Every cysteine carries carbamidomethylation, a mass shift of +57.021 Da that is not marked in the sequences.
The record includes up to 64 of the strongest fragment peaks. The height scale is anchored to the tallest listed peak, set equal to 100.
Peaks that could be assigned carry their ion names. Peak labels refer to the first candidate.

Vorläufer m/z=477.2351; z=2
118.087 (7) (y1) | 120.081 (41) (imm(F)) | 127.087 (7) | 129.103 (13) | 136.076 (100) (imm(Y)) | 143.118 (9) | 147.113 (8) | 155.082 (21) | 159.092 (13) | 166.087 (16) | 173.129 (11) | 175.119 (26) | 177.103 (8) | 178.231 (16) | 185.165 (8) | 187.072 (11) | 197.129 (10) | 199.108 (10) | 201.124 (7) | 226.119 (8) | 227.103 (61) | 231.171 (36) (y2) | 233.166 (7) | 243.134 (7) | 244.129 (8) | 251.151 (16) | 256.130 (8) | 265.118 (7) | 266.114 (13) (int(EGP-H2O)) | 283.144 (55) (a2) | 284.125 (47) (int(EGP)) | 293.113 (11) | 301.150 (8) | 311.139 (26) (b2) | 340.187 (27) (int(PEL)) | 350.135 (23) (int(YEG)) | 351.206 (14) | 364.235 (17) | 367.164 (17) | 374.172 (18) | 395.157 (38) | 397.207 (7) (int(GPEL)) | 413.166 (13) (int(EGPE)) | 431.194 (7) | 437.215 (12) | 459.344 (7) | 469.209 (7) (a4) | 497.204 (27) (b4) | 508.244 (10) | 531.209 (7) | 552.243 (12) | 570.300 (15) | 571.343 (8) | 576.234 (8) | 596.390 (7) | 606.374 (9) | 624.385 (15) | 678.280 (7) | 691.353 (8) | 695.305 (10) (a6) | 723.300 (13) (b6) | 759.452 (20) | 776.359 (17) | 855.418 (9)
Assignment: FYEGPELV [0.45]; else another sequence or form [0.55]
Neutral mass: 952.456 Da

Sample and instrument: The sample comes from Homo sapiens. The sample: material: nucleus pulposus; treatment: ex vivo explant culture with heavy arginine and lysine in hypoxia (1% oxygen); time: 7 days; medium: arginine- and lysine-free alpha-MEM with 10% dialysed FBS, Arg6 and Lys4. Peptides were produced with trypsin as the protease. Fragment spectra were generated by HCD and measured on Orbitrap Fusion Lumos.